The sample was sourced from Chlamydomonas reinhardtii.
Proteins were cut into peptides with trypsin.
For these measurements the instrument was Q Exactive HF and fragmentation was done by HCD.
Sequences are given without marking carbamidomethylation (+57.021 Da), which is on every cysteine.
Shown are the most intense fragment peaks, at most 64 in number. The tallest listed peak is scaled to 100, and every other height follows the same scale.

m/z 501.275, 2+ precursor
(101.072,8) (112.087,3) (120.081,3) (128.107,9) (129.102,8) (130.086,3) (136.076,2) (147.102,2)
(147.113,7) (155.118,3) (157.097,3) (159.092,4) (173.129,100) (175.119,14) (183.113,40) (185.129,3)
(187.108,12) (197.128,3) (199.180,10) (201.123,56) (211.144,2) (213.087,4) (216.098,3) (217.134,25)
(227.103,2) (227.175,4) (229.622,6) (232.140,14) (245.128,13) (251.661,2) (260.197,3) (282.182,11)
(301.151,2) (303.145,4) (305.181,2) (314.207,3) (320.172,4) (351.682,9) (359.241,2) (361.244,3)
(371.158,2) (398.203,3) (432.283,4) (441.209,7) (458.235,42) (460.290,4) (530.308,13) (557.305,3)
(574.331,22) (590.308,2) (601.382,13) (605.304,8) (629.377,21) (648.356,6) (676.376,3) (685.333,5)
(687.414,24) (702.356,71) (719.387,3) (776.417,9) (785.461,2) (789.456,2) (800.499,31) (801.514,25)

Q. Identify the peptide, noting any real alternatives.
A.
- VTVPFPEGR | 99%

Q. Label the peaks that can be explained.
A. 175.12 is y1, 232.14 is y2, 458.24 is y4, 229.62 is y4^2+, 605.30 is y5, 702.36 is y6, 351.68 is y6^2+, 201.12 is b2, 441.21 is y4-NH3, 685.33 is y6-NH3, 183.11 is b2-H2O, 282.18 is b3-H2O, 173.13 is a2, 197.13 is internal-VP, 217.13 is internal-PF-CO, 227.10 is internal-PE, 245.13 is internal-PF, 112.09 is imm R-NH3, 120.08 is imm F
Probable second peptide in the scan: TVILNTLAR [z=2] - 314.21 is b3, 359.24 is y3, 460.29 is y4, 574.33 is y5, 687.41 is y6, 800.50 is y7